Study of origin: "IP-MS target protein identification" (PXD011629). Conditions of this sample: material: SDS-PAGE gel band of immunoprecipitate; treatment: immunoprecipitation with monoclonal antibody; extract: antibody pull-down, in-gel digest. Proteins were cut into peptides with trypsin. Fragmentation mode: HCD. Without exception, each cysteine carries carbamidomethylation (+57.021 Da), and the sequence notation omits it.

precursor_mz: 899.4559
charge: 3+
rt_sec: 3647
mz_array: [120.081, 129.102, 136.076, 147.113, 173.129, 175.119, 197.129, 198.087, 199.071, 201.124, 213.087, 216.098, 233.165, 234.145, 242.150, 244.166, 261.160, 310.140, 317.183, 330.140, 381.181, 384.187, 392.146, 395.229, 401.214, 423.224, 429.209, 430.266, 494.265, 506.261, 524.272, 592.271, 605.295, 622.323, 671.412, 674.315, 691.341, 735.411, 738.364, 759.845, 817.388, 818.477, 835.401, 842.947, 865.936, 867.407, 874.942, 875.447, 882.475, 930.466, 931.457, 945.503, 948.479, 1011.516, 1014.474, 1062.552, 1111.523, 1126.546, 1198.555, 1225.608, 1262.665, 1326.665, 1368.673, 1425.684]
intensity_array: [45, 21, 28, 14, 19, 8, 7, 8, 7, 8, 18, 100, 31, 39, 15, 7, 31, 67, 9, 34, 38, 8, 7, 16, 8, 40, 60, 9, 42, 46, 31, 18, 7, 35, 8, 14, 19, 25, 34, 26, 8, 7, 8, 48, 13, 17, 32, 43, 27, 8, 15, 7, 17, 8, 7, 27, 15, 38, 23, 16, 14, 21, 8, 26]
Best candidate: NTNVYVSGLPPDITVDEFIQLM[Oxidation]SK
How sure: firm, 99%
Calculated monoisotopic mass: 2695.3415 Da | Error: +1.6 ppm | Explained intensity: 86% | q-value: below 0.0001 | Protein match: 17S U2 SnRNP complex component HTATSF1 (HTATSF1, O43719) | Location: 132-155 | Residues whose order the peaks leave open: N1-T2, S7-G8, P10-I13
Fragment matches:
- 216.098: b2
- 310.140: internal-PPD
- 429.209: b4
- 842.947: y15-CH4SO^2+
- 506.261: y8^2+
- 120.081: imm(F)
- 875.447: y15^2+ 13C
- 494.265: y4
- 423.224: internal-LPPD
- 234.145: y2
- 381.181: y3
- 1126.546: y9
- 622.323: y5
- 330.140: b3
- 874.942: y15^2+
- 524.272: internal-PPDIT
- 233.165: internal-FI-CO
- 261.160: internal-FI
- 136.076: imm(Y)
- 1062.552: y9-CH4SO
- 882.475: y7
- 735.411: y6
- 129.102: y1-H2O
- 1326.665: y11
- 691.341: b6
- 173.129: internal-TV-CO
- 213.087: internal-PD
- 592.271: b5
- 948.479: b9
- 1225.608: y10
- 242.150: internal-IQ
- 931.457: b9-NH3
- 147.113: y1
- 674.315: b6-NH3
- 1262.665: y11-CH4SO
- 865.936: y15-H2O^2+
- 317.183: y3-CH4SO
- 430.266: y4-CH4SO
- 817.388: b8-H2O
- 201.124: internal-TV
- 1011.516: y8
- 671.412: y6-CH4SO
- 401.214: a4
- 930.466: b9-H2O
- 835.401: b8
- 198.087: b2-H2O
- 392.146: internal-DEF
- 818.477: y7-CH4SO
- 605.295: y5-NH3
- 199.071: b2-NH3